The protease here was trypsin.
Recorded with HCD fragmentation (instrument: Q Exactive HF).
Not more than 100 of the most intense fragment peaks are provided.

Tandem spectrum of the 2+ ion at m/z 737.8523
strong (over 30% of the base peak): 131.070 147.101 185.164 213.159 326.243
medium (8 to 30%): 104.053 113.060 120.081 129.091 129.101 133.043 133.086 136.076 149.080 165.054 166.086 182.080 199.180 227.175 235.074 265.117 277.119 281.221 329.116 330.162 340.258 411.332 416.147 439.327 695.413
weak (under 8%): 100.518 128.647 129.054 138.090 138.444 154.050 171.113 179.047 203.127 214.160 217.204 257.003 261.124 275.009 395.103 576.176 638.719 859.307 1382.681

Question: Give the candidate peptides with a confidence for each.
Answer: VLLLITDMC[Carbamidomethyl]SM[Oxidation]Y
Estimated confidence: 99%
Alternatives: none found

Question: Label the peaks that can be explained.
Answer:
y1 +Y: 182.080
y2 +M[Oxidation]: 329.116
y3 +S: 416.147
y4 +C[Carbamidomethyl]: 576.176
b2 +VL: 213.159
b3 +L: 326.243
b4 +L: 439.327
y2-CH4SO: 265.117
a2: 185.164
a4: 411.332
int(LL-CO): 199.180
int(LL): 227.175
int(SM[Oxidation]): 235.074
int(ITD): 330.162
int(LLL): 340.258
int(C[Carbamidomethyl]SM[Oxidation]): 395.103
Imm-M: 104.053
Imm-C(cam): 133.043
Imm-Y: 136.076
b2 isotope: 214.160

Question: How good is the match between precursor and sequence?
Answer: A theoretical m/z of 737.8531 puts the error at -1.2 ppm.

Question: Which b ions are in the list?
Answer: b2, b3 and b4.

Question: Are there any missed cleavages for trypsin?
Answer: No site was missed.

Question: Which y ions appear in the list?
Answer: y1, y2, y3 and y4.